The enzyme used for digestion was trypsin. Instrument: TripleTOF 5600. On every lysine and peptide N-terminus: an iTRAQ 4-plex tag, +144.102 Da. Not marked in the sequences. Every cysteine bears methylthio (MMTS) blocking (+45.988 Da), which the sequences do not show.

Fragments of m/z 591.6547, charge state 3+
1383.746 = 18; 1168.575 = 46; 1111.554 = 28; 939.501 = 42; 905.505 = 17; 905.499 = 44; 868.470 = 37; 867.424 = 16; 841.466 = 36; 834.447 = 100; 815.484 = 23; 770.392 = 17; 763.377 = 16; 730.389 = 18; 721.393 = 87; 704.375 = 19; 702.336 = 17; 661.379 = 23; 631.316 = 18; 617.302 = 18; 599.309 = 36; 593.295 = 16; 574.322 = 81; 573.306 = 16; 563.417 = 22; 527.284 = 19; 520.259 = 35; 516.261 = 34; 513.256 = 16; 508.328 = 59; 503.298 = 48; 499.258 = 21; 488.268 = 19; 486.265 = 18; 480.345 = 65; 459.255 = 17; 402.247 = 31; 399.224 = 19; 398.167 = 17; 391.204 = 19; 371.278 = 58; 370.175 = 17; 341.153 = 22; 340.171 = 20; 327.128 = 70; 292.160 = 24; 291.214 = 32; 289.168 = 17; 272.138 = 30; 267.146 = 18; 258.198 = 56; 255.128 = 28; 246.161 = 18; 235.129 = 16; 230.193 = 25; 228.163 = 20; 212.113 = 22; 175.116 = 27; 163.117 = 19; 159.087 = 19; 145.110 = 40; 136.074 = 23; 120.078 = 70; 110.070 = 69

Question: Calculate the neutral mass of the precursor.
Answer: 1771.942 Da = 3 × (m/z − 1.00728).

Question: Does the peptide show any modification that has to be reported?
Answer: No, none.

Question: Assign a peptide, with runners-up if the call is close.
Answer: LLHPGGDAFFATLNR, 99%

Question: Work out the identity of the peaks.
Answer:
m/z 175.116: y1
m/z 289.168: y2
m/z 402.247: y3
m/z 503.298: y4
m/z 574.322: y5
m/z 721.393: y6
m/z 868.470: y7
m/z 939.501: y8
m/z 1111.554: y10
m/z 1168.575: y11
m/z 258.198: b1
m/z 371.278: b2
m/z 508.328: b3
m/z 834.447: b7
m/z 905.499: b8
m/z 272.138: y2-NH3
m/z 486.265: y4-NH3
m/z 704.375: y6-NH3
m/z 480.345: a3
m/z 327.128: int PGGD
m/z 398.167: int PGGDA
m/z 110.070: imm. H
m/z 120.078: imm. F
m/z 145.110: tag ion

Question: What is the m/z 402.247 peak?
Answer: m/z 402.247 represents y3, namely the last 3 residues (LNR), charge 1+.

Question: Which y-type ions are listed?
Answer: y1, y2, y3, y4, y5, y6, y7, y8, y10 and y11.